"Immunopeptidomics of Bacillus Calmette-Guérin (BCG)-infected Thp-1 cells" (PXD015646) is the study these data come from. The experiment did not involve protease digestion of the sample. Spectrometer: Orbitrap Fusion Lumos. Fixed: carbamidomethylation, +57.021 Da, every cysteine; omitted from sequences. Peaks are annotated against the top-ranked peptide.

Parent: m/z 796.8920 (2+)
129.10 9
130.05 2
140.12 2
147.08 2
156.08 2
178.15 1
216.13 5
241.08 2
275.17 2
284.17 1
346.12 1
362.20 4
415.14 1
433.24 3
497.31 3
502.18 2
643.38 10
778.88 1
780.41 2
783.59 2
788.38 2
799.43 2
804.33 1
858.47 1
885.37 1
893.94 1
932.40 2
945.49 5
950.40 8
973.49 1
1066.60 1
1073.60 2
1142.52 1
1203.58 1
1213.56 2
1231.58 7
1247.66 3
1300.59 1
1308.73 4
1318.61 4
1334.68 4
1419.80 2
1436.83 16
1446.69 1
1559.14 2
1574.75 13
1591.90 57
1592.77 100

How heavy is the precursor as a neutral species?
Take the m/z, subtract 1.00728, multiply what remains by 2, and you get 1591.769 Da.

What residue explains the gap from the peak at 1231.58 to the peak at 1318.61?
Delta = 87.03; match: serine (S) (residue mass 87.03).

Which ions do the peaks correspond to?
b1+ = 130.05, y1+ = 147.08, b2-H2O+ = 241.08, y2+ = 275.17, b3+ = 346.12, y3+ = 362.20, b4-H2O+ = 415.14, y4+ = 433.24, PLASK internal = 497.31, b5-H2O+ = 502.18, y6+ = 643.38, prec-NH3++ = 788.38, b8-H2O+ = 804.33, y8+ = 858.47, b9-H2O+ = 932.40, y9+ = 945.49, b9+ = 950.40, y10+ = 1073.60, a12+ = 1203.58, b12-H2O+ = 1213.56, b12+ = 1231.58, y12+ = 1247.66, b13-H2O+ = 1300.59, b13+ = 1318.61, y13+ = 1334.68, b14+ = 1446.69, prec+ = 1592.77

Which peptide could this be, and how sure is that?
(ac)-SESSSKSSQPLASKQ [0.99]

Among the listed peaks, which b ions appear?
b1, b3, b9, b12, b13 and b14.